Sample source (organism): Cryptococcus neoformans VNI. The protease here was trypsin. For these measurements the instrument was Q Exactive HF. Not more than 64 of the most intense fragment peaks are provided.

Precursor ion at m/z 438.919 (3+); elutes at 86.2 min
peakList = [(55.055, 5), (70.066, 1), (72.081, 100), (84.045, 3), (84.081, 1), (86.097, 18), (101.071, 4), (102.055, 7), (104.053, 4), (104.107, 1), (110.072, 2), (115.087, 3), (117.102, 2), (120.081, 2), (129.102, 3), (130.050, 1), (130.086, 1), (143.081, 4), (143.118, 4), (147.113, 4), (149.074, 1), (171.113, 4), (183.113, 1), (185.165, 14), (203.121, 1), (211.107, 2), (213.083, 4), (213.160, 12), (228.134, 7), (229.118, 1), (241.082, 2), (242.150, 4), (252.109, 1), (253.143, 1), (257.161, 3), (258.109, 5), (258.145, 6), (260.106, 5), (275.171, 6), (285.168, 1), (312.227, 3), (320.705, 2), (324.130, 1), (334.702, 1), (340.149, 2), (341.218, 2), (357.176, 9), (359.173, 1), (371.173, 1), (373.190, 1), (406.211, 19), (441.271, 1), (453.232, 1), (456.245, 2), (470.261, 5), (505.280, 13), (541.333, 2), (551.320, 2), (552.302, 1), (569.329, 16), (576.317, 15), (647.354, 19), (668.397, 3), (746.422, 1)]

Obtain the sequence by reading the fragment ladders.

The precursor m/z of 438.919 at charge 3+ translates to a neutral mass of 1313.735 Da.

The y-ion series, read from the C-terminus, with a start of 19.018 (water plus a proton):
y1 147.113: +128.095 = K
y2 275.171: +128.058 = Q
y3 406.211: +131.040 = M
y4 505.280: +99.069 = V
y5 576.317: +71.037 = A
y6 647.354: +71.037 = A
y7 746.422: +99.068 = V
MH+ minus the last y ion: 568.32 = a gap (residues unknown)

b series, N-terminal end first, starting from the mass of a proton (1.007):
b2 213.160: +212.153 = possibly L/I + V (order not shown)
b3 312.227: +99.067 = V
b5 569.329: +257.102 = possibly A + W, or C(+57.02) + P, or E + Q (order not shown)
b6 668.397: +99.068 = V

What the steps support is <gap 212.153>V<gap 257.102>VAAVMQK; they leave the rest open.

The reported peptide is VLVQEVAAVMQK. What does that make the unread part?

212.153: VL, 212.152 by calculation
257.102: QE, 257.101 by calculation
The whole peptide comes to 1313.738 Da, against 1313.735 measured.

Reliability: 99%
Fragment annotation: y1 (147.113), y2 (275.171), y3 (406.211), y4 (505.280), y4++ (253.143), y5 (576.317), y6 (647.354), y7 (746.422), b2 (213.160), b3 (312.227), b5 (569.329), b6 (668.397), y1-H2O (129.102), y1-NH3 (130.086), y2-H2O (257.161), y2-NH3 (258.145), b5-H2O (551.320), b5-NH3 (552.302), a2 (185.165), a5 (541.333), internal-AA-CO (115.087), internal-AA (143.081), internal-VA-CO (143.118), internal-VA (171.113), internal-EV-H2O (211.107), internal-VQ (228.134), internal-EV (229.118), internal-VAA (242.150), internal-QE (258.109), internal-MQ (260.106), internal-LVQ (341.218), internal-VQE (357.176), internal-VMQ (359.173), internal-AAVM (373.190), internal-VQEV (456.245), internal-LVQE (470.261), immonium V (72.081), immonium E-H2O (84.045), immonium K-NH3 (84.081), immonium L/I (86.097), immonium Q (101.071), immonium E (102.055), immonium M (104.053)